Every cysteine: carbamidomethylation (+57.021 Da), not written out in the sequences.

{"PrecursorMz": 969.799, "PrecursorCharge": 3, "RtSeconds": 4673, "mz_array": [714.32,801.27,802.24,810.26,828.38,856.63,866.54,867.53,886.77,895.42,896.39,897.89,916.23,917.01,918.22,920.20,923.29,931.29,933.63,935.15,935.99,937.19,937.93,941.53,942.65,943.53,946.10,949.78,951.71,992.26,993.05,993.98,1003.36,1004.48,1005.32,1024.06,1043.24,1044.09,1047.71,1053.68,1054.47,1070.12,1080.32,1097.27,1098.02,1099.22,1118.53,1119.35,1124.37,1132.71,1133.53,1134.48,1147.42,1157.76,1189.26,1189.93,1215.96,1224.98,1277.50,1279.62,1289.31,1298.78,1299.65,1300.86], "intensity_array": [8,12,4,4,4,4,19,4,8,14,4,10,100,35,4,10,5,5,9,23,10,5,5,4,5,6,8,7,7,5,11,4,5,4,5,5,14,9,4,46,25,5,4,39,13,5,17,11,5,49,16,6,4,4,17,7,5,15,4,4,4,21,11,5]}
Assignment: no peptide assigned
Neutral mass: 2906.375 Da

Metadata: Digestion: trypsin. MS/MS fragmentation: CID. The fragment scans are low resolution (about ±0.5 m/z).